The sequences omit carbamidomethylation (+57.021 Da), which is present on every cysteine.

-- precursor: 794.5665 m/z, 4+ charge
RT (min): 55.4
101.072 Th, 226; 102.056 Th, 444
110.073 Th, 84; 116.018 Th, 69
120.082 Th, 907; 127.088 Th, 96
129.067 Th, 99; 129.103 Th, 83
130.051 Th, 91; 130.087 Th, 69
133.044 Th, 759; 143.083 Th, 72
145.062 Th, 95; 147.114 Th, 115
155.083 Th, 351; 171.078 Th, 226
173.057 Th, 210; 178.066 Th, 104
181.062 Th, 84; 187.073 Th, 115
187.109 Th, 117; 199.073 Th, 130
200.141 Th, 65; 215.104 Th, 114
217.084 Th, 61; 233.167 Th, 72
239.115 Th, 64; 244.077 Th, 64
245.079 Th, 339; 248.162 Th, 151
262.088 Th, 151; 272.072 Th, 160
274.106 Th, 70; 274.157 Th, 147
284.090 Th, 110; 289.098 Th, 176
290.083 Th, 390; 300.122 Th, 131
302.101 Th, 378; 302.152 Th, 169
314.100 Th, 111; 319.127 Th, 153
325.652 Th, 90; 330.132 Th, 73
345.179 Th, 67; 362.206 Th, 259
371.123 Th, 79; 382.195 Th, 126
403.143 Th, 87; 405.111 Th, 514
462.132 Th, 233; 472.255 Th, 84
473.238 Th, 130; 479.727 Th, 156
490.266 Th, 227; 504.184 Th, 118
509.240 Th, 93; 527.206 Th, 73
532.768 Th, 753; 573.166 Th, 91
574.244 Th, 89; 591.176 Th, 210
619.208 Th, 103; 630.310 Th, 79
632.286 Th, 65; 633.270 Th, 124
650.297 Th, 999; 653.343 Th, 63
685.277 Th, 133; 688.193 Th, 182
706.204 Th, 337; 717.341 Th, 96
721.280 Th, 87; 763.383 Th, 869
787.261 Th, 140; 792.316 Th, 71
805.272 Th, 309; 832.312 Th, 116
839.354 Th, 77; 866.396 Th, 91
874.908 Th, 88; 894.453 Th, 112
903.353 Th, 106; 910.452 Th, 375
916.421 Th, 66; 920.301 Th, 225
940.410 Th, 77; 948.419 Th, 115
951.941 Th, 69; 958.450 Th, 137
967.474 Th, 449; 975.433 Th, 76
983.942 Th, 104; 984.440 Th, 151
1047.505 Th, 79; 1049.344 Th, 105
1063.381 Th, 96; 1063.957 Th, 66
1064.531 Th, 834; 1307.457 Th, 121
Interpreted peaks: y1 +K 147.114; y2 +T 248.162; y3 +N 362.206; y4 +Q 490.266; y5 +C 650.297; y5^2 325.652; y6 +L 763.383; y6^2 382.195; y7 +F 910.452; y8 +G 967.474; y9 +P 1064.531; y9^2 532.768; y15^2 874.908; y16^2 +M(ox) 948.419; y17^2 +A 983.942; y18^2 +C 1063.957; b2 +DG 173.057; b3 +E 302.101; b4 +C 462.132; b5 +E 591.176; b6 +D 706.204; b7 +V 805.272; b8 +D 920.301; b9 +E 1049.344; y1-H2O 129.103; y1-NH3 130.087; y3-NH3 345.179; y4-H2O 472.255; y4-NH3 473.238; y5-H2O 632.286; y5-NH3 633.270; y9-NH3 1047.505; y15-NH3^2 866.396; y16-CH4SO^2 916.421; y17-CH4SO^2 951.941; y17-NH3^2 975.433; b3-H2O 284.090; b5-H2O 573.166; b6-H2O 688.193; b7-H2O 787.261; a2 145.062; a3 274.106; int PG-CO 127.088; int PG 155.083; int GE 187.073; int DV-CO 187.109; int DV 215.104; int ED-CO 217.084; int TH 239.115; int TC-H2O 244.077; int ED 245.079; int TC 262.088; int EC-H2O 272.072; int CQ 289.098; int EC 290.083; int PGF 302.152; int DVD 330.132; int CQN 403.143; int CED 405.111; int HTCQ 527.206; imm(Q) 101.072; imm(E) 102.056; imm(H) 110.073; imm(F) 120.082; imm(C(cam)) 133.044; y17^2+i 984.440
Top hit: DGECEDVDECAM(ox)GTHTCQPGFLCQNTK
Confidence in the match: 99%
Backbone bonds with an ion: 20 of 26
From protein: Fibulin-2 (FBLN2, P98095)
Location: 759-785
Precursor neutral mass: 3174.237 Da

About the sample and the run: The sample was taken from Homo sapiens. Sample conditions: material: cell-derived extracellular matrix. The proteins had been digested by trypsin. The method of fragmentation was HCD.